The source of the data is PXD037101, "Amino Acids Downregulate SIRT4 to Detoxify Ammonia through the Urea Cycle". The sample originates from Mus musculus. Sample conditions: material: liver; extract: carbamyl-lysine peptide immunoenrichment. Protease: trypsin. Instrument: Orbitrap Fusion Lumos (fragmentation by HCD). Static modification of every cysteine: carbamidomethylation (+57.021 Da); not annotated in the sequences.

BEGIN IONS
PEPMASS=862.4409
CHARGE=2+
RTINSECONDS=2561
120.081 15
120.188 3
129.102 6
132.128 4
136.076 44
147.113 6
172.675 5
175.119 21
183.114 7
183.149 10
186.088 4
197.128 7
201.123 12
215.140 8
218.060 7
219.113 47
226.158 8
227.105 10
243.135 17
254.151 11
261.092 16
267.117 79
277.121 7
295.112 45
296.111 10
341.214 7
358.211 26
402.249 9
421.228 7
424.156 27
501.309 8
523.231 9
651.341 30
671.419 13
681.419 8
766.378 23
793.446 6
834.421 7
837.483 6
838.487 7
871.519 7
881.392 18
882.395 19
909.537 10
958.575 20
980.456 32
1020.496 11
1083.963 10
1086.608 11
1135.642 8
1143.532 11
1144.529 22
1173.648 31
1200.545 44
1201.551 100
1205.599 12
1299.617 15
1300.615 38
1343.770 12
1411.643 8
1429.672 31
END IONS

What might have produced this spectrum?
CGYGLSQSTVGIVGLGR
Confidence in the match: 0.99

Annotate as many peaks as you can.
136.076 immonium Y, 175.119 y1+, 218.060 b2+, 402.249 y4+, 501.309 y5+, 671.419 y7+, 871.519 y9+, 958.575 y10+, 1086.608 y11+, 1173.648 y12+, 1343.770 y14+

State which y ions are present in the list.
y1, y4, y5, y7, y9, y10, y11, y12 and y14.

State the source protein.
Glyoxylate reductase/hydroxypyruvate reductase (Grhpr, Q91Z53), residues 147 to 163.

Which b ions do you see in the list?
b2.

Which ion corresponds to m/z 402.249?
That peak, m/z 402.249, is y4+: the last 4 residues (GLGR), charge 1+.